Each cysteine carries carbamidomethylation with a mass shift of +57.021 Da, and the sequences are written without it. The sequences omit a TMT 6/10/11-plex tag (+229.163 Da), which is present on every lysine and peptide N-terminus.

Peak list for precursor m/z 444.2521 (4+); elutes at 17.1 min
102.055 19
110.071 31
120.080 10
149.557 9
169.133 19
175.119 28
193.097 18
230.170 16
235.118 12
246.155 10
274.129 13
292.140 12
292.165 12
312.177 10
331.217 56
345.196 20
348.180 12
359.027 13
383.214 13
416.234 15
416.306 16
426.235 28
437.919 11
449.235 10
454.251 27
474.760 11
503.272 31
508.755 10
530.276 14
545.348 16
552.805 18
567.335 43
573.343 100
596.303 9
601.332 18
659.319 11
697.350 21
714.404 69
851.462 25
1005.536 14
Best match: TLEPVGPHFLAHAR
Probability correct: 0.99
Competing matches: none close
Calculated mass: 1772.9889 Da
Intensity explained: 73%
Backbone bonds with an ion: 12 of 13
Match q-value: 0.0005
From protein: Putative ribosome associated protein (CTHT_0006310, G0RYD6)
Residues: 38-51
Protein's organism: Chaetomium thermophilum
Observed mass: 1772.979 Da
Order not fixed by the main ion series: L2-E3
Fragment annotation: 102.055 [Imm-E], 110.071 [Imm-H], 120.080 [Imm-F], 175.119 [y1], 230.170 [cleaved tag], 235.118 [int. PH], 246.155 [y2], 292.140 [int. GPH], 331.217 [b1], 383.214 [y3], 416.306 [a2], 426.235 [y7²⁺], 454.251 [y4], 474.760 [y8²⁺], 503.272 [y9²⁺], 545.348 [a3], 552.805 [y10²⁺], 567.335 [y5], 573.343 [b3], 601.332 [y11²⁺], 714.404 [y6], 851.462 [y7], 1005.536 [y9]

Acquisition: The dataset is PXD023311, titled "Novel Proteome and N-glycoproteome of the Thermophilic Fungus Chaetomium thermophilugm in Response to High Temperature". Source species: Thermochaetoides thermophila. Conditions of this sample: strain: CGMCC 3.17990; material: mycelium; medium: CCM medium; time: 3 days growth; temperature: 30, 50 and 55 °C mixed in one TMT set; fraction: 16. Protein digestion was performed with trypsin. Spectra were acquired by HCD fragmentation; the instrument was Q Exactive Plus.